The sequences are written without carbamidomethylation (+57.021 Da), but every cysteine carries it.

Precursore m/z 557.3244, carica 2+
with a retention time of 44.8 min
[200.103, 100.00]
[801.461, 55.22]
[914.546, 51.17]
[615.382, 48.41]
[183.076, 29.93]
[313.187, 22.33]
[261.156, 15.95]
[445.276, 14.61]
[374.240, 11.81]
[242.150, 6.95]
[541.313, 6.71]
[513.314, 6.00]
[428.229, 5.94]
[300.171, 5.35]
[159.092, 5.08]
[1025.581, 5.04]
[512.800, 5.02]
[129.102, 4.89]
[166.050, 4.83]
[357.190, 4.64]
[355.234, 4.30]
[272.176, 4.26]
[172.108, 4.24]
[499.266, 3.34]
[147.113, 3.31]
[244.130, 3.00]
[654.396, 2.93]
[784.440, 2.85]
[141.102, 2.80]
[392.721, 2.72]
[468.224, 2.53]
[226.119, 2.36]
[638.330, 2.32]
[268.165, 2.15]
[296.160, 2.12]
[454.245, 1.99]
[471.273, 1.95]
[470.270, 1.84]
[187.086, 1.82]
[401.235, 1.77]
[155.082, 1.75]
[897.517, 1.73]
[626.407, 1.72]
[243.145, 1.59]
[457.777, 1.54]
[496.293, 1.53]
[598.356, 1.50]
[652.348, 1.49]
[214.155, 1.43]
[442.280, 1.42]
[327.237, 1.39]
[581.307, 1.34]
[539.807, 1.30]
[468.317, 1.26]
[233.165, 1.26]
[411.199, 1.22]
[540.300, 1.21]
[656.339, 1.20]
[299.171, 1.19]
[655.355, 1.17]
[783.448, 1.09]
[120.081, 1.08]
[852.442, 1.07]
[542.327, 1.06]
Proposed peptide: AQLWGLALNK
ID confidence: firm
Modifications: none
Molecular formula: C52H84N14O13
Calculated mass: 1112.6342 Da
Precursor error: +0.0 ppm
Share of listed intensity explained: 87%
Bond coverage: 7 of 9
Precursor neutral mass: 1112.634 Da
Annotation: 129.102 y1-18, 147.113 y1, 159.092 Imm-W, 172.108 a2, 183.076 b2-17, 200.103 b2, 214.155 internal QL-28, 242.150 internal QL, 243.145 y2-18, 244.130 y2-17, 261.156 y2, 272.176 internal LW-28, 296.160 b3-17, 299.171 internal ALN, 300.171 internal LW, 313.187 b3, 355.234 internal GLAL, 357.190 internal LWG, 374.240 y3, 392.721 y7-17^2, 401.235 y7^2, 428.229 internal QLW, 445.276 y4, 457.777 y8^2, 471.273 a4, 499.266 b4, 598.356 y6-17, 615.382 y6, 652.348 b6-17, 784.440 y7-17, 801.461 y7, 897.517 y8-17, 914.546 y8, 1025.581 y9-17

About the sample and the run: Conditions of this sample: run type: standard. Dissociation method: HCD. Source: synthetic peptides.